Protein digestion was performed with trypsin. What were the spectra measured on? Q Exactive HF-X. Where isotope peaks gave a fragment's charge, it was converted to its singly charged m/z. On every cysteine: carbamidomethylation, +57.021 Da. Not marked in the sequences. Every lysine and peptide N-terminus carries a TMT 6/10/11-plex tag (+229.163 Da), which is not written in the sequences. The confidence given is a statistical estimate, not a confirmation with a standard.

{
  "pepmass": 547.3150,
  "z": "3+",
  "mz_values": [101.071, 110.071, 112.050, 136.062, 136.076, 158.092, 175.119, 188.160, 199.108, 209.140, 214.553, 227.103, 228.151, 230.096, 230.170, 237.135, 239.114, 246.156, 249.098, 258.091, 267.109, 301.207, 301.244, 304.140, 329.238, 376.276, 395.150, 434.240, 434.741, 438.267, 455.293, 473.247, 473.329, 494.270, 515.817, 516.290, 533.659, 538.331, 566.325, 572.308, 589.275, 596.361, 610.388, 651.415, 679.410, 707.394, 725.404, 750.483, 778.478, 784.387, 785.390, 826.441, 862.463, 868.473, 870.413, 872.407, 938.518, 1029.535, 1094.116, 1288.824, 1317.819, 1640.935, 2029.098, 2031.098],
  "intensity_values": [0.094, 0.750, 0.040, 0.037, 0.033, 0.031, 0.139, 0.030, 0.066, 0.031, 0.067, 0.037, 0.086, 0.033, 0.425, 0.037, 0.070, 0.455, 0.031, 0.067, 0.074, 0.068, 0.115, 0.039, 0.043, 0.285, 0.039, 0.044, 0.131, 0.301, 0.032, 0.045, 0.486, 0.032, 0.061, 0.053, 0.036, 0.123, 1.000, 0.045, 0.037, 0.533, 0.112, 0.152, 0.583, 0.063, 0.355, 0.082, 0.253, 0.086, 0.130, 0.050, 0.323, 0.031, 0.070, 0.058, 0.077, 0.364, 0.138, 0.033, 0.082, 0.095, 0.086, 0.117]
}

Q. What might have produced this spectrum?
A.
* AHQLVHEGYK (prob. 99%)

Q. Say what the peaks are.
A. 101.071 imm. Q | 110.071 imm. H | 136.076 imm. Y | 209.140 internal-VH-CO | 230.170 tag ion | 237.135 internal-VH | 239.114 internal-HE-CO | 249.098 internal-HE-H2O | 267.109 internal-HE | 301.207 b1 | 376.276 y1 | 438.267 b2 | 538.331 a3 | 566.325 b3 | 596.361 y3 | 651.415 a4 | 679.410 b4 | 707.394 y4-H2O | 725.404 y4 | 750.483 a5 | 778.478 b5 | 862.463 y5

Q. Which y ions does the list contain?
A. y1, y3, y4 and y5.

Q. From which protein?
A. Serine/threonine-protein phosphatase 6 catalytic subunit (PPP6C, O00743), residues 236 to 245.

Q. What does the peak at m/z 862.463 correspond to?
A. The identity of the m/z 862.463 peak is y5: the last 5 residues (HEGYK), charge 1+.

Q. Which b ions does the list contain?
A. b1, b2, b3, b4 and b5.